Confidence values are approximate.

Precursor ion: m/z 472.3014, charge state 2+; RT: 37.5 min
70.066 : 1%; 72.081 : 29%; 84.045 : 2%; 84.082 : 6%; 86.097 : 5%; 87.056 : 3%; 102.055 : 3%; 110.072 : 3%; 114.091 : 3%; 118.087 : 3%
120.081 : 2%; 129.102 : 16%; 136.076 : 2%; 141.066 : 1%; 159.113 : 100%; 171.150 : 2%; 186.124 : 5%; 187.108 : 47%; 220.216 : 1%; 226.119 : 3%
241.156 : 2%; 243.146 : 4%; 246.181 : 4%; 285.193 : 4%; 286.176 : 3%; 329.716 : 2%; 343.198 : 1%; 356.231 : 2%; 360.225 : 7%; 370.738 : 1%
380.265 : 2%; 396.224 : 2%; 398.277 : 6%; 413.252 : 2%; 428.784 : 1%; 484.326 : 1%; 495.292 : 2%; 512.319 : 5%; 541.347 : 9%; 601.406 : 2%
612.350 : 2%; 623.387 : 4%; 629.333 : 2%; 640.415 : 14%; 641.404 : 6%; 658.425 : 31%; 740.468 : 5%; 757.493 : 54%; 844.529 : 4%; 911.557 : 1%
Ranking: {"SVVGKINKV": "high, 99%"}
Mods: none
Theoretical neutral mass: 942.5862 Da
Error: +2.2 ppm
Intensity explained: 79%
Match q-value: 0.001
Order not fixed by the main ion series: K5-I6
Identified fragments: {"y1": 118.087, "y2": 246.181, "y3": 360.225, "y5": 601.406, "y6": 658.425, "y6++": 329.716, "y7": 757.493, "y8++": 428.784, "b2": 187.108, "b3": 286.176, "b4": 343.198, "y6-NH3": 641.404, "y7-NH3": 740.468, "y7-NH3++": 370.738, "a2": 159.113, "internal-GK": 186.124, "internal-NK": 243.146, "internal-VGK": 285.193, "internal-KIN": 356.231, "internal-VGKI": 398.277, "internal-GKIN": 413.252, "internal-KINK": 484.326, "imm. V": 72.081, "imm. K-NH3": 84.082, "imm. L/I": 86.097, "imm. N": 87.056}

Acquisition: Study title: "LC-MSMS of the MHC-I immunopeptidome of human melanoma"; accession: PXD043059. Species of origin: Homo sapiens. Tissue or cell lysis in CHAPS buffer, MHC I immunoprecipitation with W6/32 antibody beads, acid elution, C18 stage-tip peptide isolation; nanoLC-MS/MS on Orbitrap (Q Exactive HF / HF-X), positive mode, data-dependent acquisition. Experimental condition: extract: MHC class I immunoprecipitated peptides. No protease step here; the peptides were measured undigested.